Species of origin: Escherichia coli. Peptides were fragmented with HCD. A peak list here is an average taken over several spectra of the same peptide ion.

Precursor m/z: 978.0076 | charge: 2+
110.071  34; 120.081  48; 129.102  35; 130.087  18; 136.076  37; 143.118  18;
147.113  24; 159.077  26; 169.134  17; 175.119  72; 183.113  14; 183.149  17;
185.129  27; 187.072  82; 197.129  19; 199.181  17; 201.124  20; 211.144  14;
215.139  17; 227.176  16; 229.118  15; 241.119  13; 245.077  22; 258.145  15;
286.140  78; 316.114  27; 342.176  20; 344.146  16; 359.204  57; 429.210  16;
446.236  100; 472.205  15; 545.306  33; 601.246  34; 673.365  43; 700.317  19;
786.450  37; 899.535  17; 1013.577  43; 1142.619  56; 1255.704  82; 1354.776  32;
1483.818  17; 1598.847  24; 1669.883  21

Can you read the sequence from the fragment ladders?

The neutral mass calculated from the precursor m/z 978.0076 and charge 2+ is 1954.001 Da.

The y series goes from the C-terminus, and its starting value is water plus a proton (19.018):
y1 175.119: +156.101 = R
y3 359.204: +184.085 = possibly P + S
y4 446.236: +87.032 = S
y5 545.306: +99.070 = V
y6 673.365: +128.059 = Q
y7 786.450: +113.085 = L/I
y8 899.535: +113.085 = L/I
y9 1013.577: +114.042 = N
y10 1142.619: +129.042 = E
y11 1255.704: +113.085 = L/I
y12 1354.776: +99.072 = V
y13 1483.818: +129.042 = E
y14 1598.847: +115.029 = D
y15 1669.883: +71.036 = A
The whole peptide (MH+) lies 285.12 above the last y ion, matching possibly E + R

We read the b series from the N-terminus, starting from a proton (1.007):
b? 187.072: +186.065 = possibly W, or A + D, or E + G
b? 286.140: +99.068 = V
b? 472.205: +186.065 = possibly W, or A + D, or E + G
b? 601.246: +129.041 = E
b? 700.317: +99.071 = V

What the steps support is [186.065]VADEVLENLLQVS[184.085]R; they leave the rest open. Any L could be I.

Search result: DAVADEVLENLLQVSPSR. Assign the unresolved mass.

186.065 = DA (calculated 186.064)
184.085 = PS (calculated 184.085)
Calculated mass 1954.001 Da; observed 1954.001 Da.

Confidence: 99%
Assignments:
159.077 a2
175.119 y1
187.072 b2
199.181 int. LL-CO
201.124 int. EV-CO
227.176 int. LL
229.118 int. EV
245.077 int. DE
258.145 a3
286.140 b3
316.114 int. ADE
342.176 y3-NH3
344.146 int. DEV
359.204 y3
429.210 y4-NH3
446.236 y4
472.205 b5
545.306 y5
601.246 b6
673.365 y6
700.317 b7
786.450 y7
899.535 y8
1013.577 y9
1142.619 y10
1255.704 y11
1354.776 y12
1483.818 y13
1598.847 y14
1669.883 y15